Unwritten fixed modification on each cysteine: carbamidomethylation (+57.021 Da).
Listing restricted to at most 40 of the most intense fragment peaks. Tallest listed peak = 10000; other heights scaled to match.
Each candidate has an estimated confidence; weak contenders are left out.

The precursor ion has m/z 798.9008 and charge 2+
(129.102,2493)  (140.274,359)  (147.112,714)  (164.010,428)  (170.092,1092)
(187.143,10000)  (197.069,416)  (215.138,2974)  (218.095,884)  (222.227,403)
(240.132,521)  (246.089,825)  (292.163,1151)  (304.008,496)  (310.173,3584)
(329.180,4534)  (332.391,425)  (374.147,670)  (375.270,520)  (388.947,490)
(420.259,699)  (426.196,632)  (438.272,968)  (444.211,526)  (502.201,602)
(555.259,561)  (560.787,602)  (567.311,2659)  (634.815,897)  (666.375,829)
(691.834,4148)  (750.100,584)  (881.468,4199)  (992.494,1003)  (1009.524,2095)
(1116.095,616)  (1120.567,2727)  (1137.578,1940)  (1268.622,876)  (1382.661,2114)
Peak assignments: 147.112 y1 +K, 310.173 y2 +Y, 438.272 y3 +K, 567.311 y4 +E, 666.375 y5 +V, 881.468 y7 +SQ, 1009.524 y8 +Q, 1137.578 y9 +Q, 1268.622 y10 +M, 634.815 y10^2+, 1382.661 y11 +N, 691.834 y11^2+, 215.138 b2 +TI, 329.180 b3 +N, 129.102 y1-H2O, 292.163 y2-H2O, 420.259 y3-H2O, 992.494 y8-NH3, 1120.567 y9-NH3, 560.787 y9-NH3^2+, 187.143 a2, 218.095 int. NM-CO, 246.089 int. NM, 374.147 int. NMQ, 502.201 int. NMQQ
Best hit: TINMQQSQVEKYK, 99%
Calculated monoisotopic mass: 1595.7977 Da
Error: -6.7 ppm
Matched intensity: 87%
Bonds covered: 10 of 12
Source protein: Testis-expressed protein 9 (TEX9, Q8N6V9)
Residues: 242-254
Organism: Homo sapiens

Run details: Taxon: Homo sapiens. Digestion protease: trypsin. Fragmentation: HCD.